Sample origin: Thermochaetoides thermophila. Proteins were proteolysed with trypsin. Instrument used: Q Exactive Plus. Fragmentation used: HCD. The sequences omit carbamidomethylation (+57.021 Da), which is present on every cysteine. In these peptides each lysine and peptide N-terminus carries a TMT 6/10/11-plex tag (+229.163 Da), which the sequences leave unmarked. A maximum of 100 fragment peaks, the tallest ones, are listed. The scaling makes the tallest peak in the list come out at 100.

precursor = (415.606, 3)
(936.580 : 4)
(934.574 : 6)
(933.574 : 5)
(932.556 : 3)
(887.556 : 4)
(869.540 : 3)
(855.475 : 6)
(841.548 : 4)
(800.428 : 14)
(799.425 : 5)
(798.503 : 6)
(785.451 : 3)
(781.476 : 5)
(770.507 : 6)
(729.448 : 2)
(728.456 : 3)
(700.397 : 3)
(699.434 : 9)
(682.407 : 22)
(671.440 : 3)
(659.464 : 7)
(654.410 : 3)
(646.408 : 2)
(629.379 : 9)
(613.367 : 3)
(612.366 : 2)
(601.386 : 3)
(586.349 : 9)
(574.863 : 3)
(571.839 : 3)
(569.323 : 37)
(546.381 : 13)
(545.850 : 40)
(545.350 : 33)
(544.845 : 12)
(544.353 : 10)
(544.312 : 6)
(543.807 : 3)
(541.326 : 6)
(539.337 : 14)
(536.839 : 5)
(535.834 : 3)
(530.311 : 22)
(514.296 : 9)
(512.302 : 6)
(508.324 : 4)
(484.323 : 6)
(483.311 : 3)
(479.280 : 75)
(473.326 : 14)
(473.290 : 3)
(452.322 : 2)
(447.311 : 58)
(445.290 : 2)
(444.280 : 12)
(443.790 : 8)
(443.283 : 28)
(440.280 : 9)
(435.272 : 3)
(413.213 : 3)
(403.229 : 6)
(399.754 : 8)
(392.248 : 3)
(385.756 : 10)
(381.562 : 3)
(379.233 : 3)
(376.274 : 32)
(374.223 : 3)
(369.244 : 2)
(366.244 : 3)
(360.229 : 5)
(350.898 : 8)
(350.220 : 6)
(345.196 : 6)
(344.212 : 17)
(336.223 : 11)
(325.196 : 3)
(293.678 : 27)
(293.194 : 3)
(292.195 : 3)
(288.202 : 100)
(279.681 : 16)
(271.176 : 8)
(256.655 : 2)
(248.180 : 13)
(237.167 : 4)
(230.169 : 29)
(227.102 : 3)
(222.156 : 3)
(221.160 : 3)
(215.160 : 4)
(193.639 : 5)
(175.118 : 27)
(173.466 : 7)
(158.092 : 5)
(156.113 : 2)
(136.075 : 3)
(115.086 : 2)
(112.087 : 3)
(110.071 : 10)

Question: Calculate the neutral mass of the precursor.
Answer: (m/z − 1.00728) × 3 = 1243.796 Da.

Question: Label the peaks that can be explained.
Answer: 376.274 -> y(1); 447.311 -> y(2); 546.381 -> y(3); 659.464 -> y(4); 193.639 -> b(1)²⁺; 586.349 -> b(3); 293.678 -> b(3)²⁺; 699.434 -> b(4); 350.220 -> b(4)²⁺; 798.503 -> b(5); 399.754 -> b(5)²⁺; 869.540 -> b(6); 435.272 -> b(6)²⁺; 440.280 -> b(2)-NH3; 569.323 -> b(3)-NH3; 682.407 -> b(4)-NH3; 781.476 -> b(5)-NH3; 671.440 -> a(4); 770.507 -> a(5); 841.548 -> a(6); 112.087 -> R-NH3 immonium; 230.169 -> whole tag

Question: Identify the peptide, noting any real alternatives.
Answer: RAELVAK
Estimated confidence: firm

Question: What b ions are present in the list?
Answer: b1, b3, b4, b5 and b6.

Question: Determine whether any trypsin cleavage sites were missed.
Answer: missed=1; after R1.

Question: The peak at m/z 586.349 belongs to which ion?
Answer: The annotation at m/z 586.349 is b(3), which stands for the first 3 residues (RAE), charge 1+.

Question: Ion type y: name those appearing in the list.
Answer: y1, y2, y3 and y4.